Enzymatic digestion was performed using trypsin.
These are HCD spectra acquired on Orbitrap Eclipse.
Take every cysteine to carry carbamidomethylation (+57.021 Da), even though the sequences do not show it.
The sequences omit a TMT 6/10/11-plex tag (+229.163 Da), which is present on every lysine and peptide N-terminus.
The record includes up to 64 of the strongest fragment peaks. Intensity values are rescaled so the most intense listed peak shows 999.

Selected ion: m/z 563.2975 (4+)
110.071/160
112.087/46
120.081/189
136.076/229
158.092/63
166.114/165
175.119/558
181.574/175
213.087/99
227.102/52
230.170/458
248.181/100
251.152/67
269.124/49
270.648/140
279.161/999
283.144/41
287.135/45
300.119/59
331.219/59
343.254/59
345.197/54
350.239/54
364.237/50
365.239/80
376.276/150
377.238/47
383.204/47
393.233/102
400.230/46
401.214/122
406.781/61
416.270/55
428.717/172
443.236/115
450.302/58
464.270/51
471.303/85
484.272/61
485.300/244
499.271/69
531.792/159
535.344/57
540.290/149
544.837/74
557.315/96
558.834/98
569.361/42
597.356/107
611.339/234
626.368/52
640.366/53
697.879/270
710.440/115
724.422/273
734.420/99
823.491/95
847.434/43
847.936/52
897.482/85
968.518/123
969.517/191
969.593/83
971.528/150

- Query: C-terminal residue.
  R = arginine.

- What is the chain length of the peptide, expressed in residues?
  16 residues long.

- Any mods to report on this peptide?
  No, none.

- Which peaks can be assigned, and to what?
  y1 +R at 175.119, y2 +R at 331.219, y2++ at 166.114, y4 +PE at 557.315, y4++ at 279.161, y7++ +SPD at 428.717, b1 +D at 345.197, b2++ +R at 251.152, b4++ +LL at 364.237, b6 +IE at 969.593, b6++ at 485.300, b7++ +F at 558.834, b8++ +Y at 640.366, b9++ +D at 697.879, b12++ +SPD at 847.434, y1-NH3 at 158.092, y3-NH3 at 443.236, y4-NH3 at 540.290, y4-NH3++ at 270.648, b2-NH3 at 484.272, b3-NH3 at 597.356, b4-NH3 at 710.440, int(PD) at 213.087, int(PE) at 227.102, int(DSP) at 300.119, int(PER) at 383.204, Imm-R-NH3 at 112.087, Imm-F at 120.081, Imm-Y at 136.076, intact tag at 230.170, b12++ 13C at 847.936

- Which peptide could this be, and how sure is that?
    DRLLIEFYDSPDPERR, firm

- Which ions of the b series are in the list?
  b1, b2, b4, b6, b7, b8, b9 and b12.

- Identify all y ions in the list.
  y1, y2, y4 and y7.

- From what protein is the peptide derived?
  1-acyl-sn-glycerol-3-phosphate acyltransferase epsilon (Agpat5, Q9D1E8), residues 290 to 305.